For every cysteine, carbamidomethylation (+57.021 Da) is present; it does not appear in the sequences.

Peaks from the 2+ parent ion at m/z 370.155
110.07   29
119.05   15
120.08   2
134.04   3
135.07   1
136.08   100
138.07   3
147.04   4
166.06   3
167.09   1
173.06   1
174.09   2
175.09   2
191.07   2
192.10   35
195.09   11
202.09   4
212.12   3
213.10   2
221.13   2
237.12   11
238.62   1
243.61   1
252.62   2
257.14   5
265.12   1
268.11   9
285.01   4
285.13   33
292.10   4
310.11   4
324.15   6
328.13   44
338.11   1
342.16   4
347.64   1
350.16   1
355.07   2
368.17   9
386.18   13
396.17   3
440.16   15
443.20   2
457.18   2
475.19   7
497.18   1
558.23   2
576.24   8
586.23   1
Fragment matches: 134.04: y1, 191.07: y2, 328.13: y3, 475.19: y4, 576.24: y5, 265.12: b2, 173.06: y2-H2O, 310.11: y3-H2O, 457.18: y4-H2O, 558.23: y5-H2O, 237.12: a2, 167.09: internal-HG-CO, 195.09: internal-HG, 257.14: internal-FH-CO, 285.13: internal-FH, 342.16: internal-FHG, 368.17: internal-TFH-H2O, 386.18: internal-TFH, 443.20: internal-TFHG, 110.07: Imm-H, 120.08: Imm-F, 136.08: Imm-Y
Best match: YTFHGD, probability 0.99
Modifications: none | Formula: C34H42N8O11 | Matched intensity: 70% | Cleavages seen: 5 of 5 | Precursor neutral mass: 738.295 Da

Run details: The sample originates from Homo sapiens. The method of fragmentation was HCD.